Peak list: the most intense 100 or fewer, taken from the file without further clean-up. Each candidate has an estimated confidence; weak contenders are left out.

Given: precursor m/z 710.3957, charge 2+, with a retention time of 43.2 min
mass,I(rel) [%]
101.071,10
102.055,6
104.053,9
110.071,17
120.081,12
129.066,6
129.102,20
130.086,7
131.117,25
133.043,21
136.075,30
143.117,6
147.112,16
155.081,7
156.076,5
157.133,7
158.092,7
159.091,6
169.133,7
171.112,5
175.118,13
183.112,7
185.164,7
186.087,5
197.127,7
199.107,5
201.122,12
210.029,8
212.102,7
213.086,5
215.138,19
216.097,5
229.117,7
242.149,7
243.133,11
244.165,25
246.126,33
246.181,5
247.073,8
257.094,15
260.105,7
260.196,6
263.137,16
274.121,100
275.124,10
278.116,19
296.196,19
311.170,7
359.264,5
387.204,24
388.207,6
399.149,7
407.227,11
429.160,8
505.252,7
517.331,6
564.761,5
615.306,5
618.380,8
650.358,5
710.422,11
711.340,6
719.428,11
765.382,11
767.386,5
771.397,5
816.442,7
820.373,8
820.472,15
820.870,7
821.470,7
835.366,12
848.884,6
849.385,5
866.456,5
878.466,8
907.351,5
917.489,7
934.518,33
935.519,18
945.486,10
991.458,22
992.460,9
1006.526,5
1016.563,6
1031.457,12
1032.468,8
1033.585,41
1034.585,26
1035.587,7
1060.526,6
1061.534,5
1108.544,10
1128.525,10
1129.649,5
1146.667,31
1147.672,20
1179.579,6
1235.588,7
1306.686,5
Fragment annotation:
mz,ion
147.112,y1 +K
246.181,y2 +V
359.264,y3 +L
517.331,y5 +GT
618.380,y6 +T
719.428,y7 +T
820.472,y8 +T
934.518,y9 +N
1033.585,y10 +V
1146.667,y11 +I
1306.686,y12 +C[Carbamidomethyl]
274.121,b2 +IC[Carbamidomethyl]
387.204,b3 +I
129.102,y1-18
130.086,y1-17
917.489,y9-17
1016.563,y10-17
1129.649,y11-17
246.126,a2
133.043,immonium C(cam)
275.124,b2 isotope
388.207,b3 isotope
821.470,y8 isotope
935.519,y9 isotope
1034.585,y10 isotope
1035.587,y10 2nd isotope
1147.672,y11 isotope
Candidates: {"IC[Carbamidomethyl]IVNTTTGTLVK": "35%", "IC[Carbamidomethyl]IVNTTTGTIVK": "30%", "LC[Carbamidomethyl]IVNTTTGTLVK": "30%"}

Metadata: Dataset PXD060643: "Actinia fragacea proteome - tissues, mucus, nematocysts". This one is from Actinia fragacea. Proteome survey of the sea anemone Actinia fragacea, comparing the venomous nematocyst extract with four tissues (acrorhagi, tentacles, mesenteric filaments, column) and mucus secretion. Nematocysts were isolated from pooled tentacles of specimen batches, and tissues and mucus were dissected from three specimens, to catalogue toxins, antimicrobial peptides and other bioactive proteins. Sample details: extract: SDT buffer protein extract, trypsin digest. Proteolysis: trypsin. Acquisition instrument: Q Exactive HF.